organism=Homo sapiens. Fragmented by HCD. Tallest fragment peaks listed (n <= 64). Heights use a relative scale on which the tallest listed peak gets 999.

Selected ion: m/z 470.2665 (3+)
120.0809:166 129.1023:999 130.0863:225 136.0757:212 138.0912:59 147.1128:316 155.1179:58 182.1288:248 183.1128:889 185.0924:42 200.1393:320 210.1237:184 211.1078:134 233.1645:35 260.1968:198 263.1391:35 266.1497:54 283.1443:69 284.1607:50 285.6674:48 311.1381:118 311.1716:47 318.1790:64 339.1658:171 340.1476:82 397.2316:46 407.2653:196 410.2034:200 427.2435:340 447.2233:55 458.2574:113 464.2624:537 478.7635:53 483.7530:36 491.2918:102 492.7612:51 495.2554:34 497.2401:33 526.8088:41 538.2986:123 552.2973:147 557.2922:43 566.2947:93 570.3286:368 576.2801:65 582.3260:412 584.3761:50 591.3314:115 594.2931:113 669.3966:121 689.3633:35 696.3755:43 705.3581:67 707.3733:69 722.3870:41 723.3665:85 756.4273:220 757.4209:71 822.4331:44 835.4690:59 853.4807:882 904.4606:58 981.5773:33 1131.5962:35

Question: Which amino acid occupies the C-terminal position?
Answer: Lysine, i.e. K.

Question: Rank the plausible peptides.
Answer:
1. QVEAKPSVYFIK (secure)

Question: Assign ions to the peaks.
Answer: 120.08 imm F, 129.10 y_1-H2O, 130.09 y_1-NH3, 136.08 imm Y, 147.11 y_1, 185.09 PS internal, 200.14 a_2, 210.12 b_2-H2O, 211.11 b_2-NH3, 260.20 y_2, 263.14 VY internal, 266.15 PSV-H2O internal, 283.14 YF-CO internal, 284.16 PSV internal, 285.67 y_4^2, 311.14 YF internal, 318.18 b_6-H2O^2, 339.17 b_3-H2O, 340.15 b_3-NH3, 407.27 y_3, 410.20 b_4-H2O, 427.24 y_7^2, 447.22 PSVY internal, 464.26 prec-H2O^3, 491.29 y_8^2, 492.76 b_9-H2O^2, 497.24 SVYF internal, 526.81 y_9^2, 538.30 b_5-H2O, 566.29 b_10-H2O^2, 570.33 y_4, 582.33 y_10-H2O^2, 591.33 y_10^2, 594.29 PSVYF internal, 669.40 y_5, 707.37 PSVYFI internal, 722.39 b_7-H2O, 723.37 b_7-NH3, 756.43 y_6, 822.43 b_8-NH3, 835.47 y_7-H2O, 853.48 y_7, 981.58 y_8